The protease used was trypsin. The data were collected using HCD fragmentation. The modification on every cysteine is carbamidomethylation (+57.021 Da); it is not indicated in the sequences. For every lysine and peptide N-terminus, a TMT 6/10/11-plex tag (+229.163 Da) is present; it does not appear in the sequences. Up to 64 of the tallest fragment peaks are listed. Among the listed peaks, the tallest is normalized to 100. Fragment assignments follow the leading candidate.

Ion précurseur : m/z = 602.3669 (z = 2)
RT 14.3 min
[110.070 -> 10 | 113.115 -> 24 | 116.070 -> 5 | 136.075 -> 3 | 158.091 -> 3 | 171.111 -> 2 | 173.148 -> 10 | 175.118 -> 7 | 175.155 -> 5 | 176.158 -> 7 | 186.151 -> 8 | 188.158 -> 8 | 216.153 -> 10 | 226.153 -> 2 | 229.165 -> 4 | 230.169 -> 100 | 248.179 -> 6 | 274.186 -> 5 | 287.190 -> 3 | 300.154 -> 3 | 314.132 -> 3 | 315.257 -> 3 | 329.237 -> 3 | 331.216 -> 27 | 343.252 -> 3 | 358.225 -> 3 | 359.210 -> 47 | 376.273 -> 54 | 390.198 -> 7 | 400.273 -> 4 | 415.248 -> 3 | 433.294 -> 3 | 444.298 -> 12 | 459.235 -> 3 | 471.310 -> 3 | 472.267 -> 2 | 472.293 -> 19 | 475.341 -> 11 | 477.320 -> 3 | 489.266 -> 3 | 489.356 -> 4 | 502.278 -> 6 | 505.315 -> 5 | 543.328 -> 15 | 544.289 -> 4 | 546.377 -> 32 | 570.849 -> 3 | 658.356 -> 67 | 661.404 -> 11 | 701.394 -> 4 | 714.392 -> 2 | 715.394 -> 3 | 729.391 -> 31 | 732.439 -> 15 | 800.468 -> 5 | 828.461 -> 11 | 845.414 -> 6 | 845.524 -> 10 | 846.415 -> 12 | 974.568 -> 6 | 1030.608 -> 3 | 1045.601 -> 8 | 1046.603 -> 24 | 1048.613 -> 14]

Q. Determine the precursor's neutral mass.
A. 1202.719 Da, which is the difference m/z − 1.00728 multiplied by 2.

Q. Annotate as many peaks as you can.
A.
| m/z | ion |
|---|---|
| 376.27 | y1+ +K |
| 475.34 | y2+ +V |
| 546.38 | y3+ +A |
| 661.40 | y4+ +D |
| 732.44 | y5+ +A |
| 845.52 | y6+ +I |
| 359.21 | b1+ +E |
| 472.29 | b2+ +I |
| 543.33 | b3+ +A |
| 658.36 | b4+ +D |
| 729.39 | b5+ +A |
| 828.46 | b6+ +V |
| 331.22 | a1+ |
| 444.30 | a2+ |
| 701.39 | a5+ |
| 800.47 | a6+ |
| 171.11 | int AV |
| 300.15 | int IAD |
| 230.17 | whole tag |

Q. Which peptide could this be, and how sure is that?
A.
#1 EIADAVK (very strong)

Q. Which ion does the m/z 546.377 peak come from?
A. m/z 546.377 = y3+; the last 3 residues (AVK), charge 1+.